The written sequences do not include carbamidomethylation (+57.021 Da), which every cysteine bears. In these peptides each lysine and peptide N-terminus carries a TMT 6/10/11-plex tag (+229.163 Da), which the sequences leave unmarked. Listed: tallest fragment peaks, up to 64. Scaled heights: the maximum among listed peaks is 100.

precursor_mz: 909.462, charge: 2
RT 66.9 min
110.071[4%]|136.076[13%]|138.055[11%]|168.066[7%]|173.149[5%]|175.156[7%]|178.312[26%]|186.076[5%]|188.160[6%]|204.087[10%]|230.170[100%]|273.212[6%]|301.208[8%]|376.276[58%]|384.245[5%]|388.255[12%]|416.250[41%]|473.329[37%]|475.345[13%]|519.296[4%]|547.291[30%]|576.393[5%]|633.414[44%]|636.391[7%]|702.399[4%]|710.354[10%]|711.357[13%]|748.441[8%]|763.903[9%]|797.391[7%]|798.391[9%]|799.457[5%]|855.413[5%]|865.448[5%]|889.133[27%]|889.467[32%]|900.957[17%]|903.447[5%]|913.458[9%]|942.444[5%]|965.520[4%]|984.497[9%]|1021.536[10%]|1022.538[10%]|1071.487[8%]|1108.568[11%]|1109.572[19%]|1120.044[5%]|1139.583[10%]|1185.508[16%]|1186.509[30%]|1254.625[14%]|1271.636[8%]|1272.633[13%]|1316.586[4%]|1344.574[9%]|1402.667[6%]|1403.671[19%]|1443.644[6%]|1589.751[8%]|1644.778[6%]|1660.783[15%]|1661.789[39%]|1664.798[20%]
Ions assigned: {"376.276": "y1", "475.345": "y2", "576.393": "y3", "633.414": "y4", "748.441": "y5", "1021.536": "y8", "1108.568": "y9", "1271.636": "y10", "1402.667": "y11", "416.250": "b1", "547.291": "b2", "710.354": "b3", "797.391": "b4", "1185.508": "b8", "388.255": "a1", "519.296": "a2", "900.957": "precursor-NH3^2+", "136.076": "imm(Y)", "230.170": "whole tag", "1022.538": "y8 iso1"}
Candidates:
1. WMYSGSEDGTVK (very strong, 99%)
Intensity explained: 45%
Bond coverage: 9 of 11
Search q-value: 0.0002
Measured neutral mass: 1816.909 Da

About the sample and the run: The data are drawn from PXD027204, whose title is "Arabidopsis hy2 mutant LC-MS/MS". The sample analysed here came from Arabidopsis thaliana. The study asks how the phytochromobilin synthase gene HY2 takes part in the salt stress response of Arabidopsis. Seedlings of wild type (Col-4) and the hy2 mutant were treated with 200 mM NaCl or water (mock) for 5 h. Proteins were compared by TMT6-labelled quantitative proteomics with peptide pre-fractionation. Seedlings lysed in urea/SDS buffer, FASP digestion, TMT6 labelling, offline pre-fractionation on Ultimate 3000, nano-LC-MS/MS on Orbitrap Fusion Lumos with EASY-nLC; Proteome Discoverer 2.1 and Scaffold Q+. Sample details: strain: Col-4; material: seedlings; genotype: wild type; medium: half-strength Murashige and Skoog, 1% sucrose, agar; fraction: 5. The digesting enzyme was trypsin. Instrument = Orbitrap Fusion Lumos; fragmentation = HCD.